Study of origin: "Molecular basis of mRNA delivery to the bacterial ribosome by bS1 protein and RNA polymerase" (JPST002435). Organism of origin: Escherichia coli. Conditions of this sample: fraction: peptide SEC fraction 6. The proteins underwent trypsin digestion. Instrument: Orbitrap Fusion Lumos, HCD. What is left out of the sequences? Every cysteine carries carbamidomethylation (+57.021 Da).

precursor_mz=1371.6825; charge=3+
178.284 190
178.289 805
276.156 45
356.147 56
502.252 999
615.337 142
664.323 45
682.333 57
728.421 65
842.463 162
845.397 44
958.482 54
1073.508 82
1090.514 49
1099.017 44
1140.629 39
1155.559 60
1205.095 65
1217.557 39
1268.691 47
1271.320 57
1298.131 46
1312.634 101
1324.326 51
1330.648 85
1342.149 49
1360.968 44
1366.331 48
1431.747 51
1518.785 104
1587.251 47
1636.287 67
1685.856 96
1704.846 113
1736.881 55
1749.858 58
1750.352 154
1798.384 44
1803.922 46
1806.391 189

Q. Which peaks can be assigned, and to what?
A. y2 +EK = 276.156 | y4 +PE = 502.252 | y5 +L = 615.337 | y6 +L = 728.421 | y7 +N = 842.463 | y10 +QAV = 1140.629 | y11 +Q = 1268.691 | y12 +Y = 1431.747 | y13 +S = 1518.785 | y15 +DA = 1704.846 | y16 +V = 1803.922 | b6 = 682.333 | b7 +Y = 845.397 | b8 +L = 958.482 | b9 +D = 1073.508 | b11 +GS = 1217.557 | b12 +L = 1330.648 | b19++ = 1099.017 | b20++ +L = 1155.559 | b21++ +V = 1205.095 | b23++ +DA = 1298.131 | b29++ = 1636.287 | b31++ +NL = 1749.858 | b32++ +L = 1806.391 | b6-H2O = 664.323 | b12-H2O = 1312.634 | b19-NH3++ = 1090.514 | int PEE = 356.147 | b31++ isotope = 1750.352

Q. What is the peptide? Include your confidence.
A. {"AHWSTVYLDGSLPDSQIYYLVDASYQQAVNLLPEEK": "secure, 99%"}

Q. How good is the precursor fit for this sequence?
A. theoretical_mz=1371.6758; error=+4.9 ppm.

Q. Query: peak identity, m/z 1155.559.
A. At m/z 1155.559: b20++, corresponding to the first 20 residues (AHWSTVYLDGSLPDSQIYYL), charge 2+.

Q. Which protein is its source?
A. Uncharacterized protein YjbR (yjbR, P0AF51), residues 76 to 111.

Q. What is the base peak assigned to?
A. The ion y4 gives the peak at m/z 502.252; it corresponds to the last 4 residues (PEEK), charge 1+.